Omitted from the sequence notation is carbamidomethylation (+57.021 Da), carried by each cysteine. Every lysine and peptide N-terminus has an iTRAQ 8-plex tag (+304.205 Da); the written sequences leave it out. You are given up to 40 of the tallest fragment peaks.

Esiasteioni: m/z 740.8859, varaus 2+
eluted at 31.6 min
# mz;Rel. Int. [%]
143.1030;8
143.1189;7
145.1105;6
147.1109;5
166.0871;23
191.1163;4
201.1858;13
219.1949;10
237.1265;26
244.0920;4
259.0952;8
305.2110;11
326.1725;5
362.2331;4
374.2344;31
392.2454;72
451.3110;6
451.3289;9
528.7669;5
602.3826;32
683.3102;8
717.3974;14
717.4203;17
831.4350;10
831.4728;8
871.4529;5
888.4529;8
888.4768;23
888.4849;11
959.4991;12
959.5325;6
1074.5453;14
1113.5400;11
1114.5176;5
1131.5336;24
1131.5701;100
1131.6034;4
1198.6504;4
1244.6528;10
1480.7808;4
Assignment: SPIDNGADGIAF
Match confidence: 0.99
Formula: C58[13C]7H101N16[15N]O22 | Mass error: +4.1 ppm | Matched intensity: 62% | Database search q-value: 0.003
Peak identities:
166.0871 → y1
237.1265 → y2
244.0920 → internal GAD
326.1725 → internal PID
392.2454 → b1
602.3826 → b3
717.3974 → b4
831.4350 → b5
871.4529 → b6-NH3
888.4768 → b6
959.4991 → b7
1074.5453 → b8
1113.5400 → b9-H2O
1114.5176 → b9-NH3
1131.5701 → b9
1244.6528 → b10

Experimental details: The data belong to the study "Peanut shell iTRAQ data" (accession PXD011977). The sample under study is from Arachis hypogaea. The sample: run type: fraction series; material: shell; extract: high-pH reversed-phase peptide fraction; itraq channels: mixed treatment conditions. Peptides were produced with trypsin as the protease. Spectra were acquired on TripleTOF 5600.